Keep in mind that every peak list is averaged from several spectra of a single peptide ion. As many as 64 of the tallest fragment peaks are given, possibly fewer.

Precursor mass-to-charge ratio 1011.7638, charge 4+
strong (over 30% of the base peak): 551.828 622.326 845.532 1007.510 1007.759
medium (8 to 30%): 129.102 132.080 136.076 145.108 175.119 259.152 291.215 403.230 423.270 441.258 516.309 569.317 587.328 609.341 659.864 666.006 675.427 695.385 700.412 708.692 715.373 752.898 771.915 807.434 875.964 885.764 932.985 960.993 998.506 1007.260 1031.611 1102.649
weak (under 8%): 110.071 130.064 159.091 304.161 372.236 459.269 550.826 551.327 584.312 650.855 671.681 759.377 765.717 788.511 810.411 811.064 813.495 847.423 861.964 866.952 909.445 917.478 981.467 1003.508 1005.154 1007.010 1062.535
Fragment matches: 175.12 y1+, 304.16 y2+, 403.23 y3+, 675.43 y4+, 788.51 y5+, 845.53 y6+, 423.27 y6++, 1031.61 y7+, 516.31 y7++, 1102.65 y8+, 551.83 y8++, 609.34 y9++, 659.86 y10++, 695.39 y11++, 752.90 y12++, 810.41 y13++, 866.95 y14++, 917.48 y15++, 960.99 y16++, 811.06 y20+++, 259.15 b1+, 372.24 b2+, 459.27 b3+, 587.33 b4+, 700.41 b5+, 813.50 b6+, 650.86 b10++, 715.37 b11++, 771.92 b12++, 807.43 b13++, 875.96 b14++, 584.31 b14+++, 932.99 b15++, 622.33 b15+++, 998.51 b16++, 666.01 b16+++, 1062.54 b17++, 708.69 b17+++, 847.42 b21+++, 885.76 b22+++, 909.45 b23+++, 981.47 b25+++, 1005.15 b26+++, 441.26 b3-H2O+, 569.32 b4-H2O+, 1007.26 parent-H2O++++, 1007.51 parent-NH3++++, 110.07 Imm-H, 159.09 Imm-W, 145.11 whole tag, 1007.76 parent-NH3++++ M+1
Suggested sequence: [+144.1021]-NLSQILSDREEIAHNMQSTLDDATDAWGIK[+144.1021]VER (prob. 99%)
Chemical formula: C166[13C]6H279N49[15N]2O59S; Monoisotopic mass: 4043.0262 Da; Matched intensity: 87%; Order taken from the database: S7-E10

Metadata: Species sampled: Plasmodium falciparum. Fragmentation used: HCD.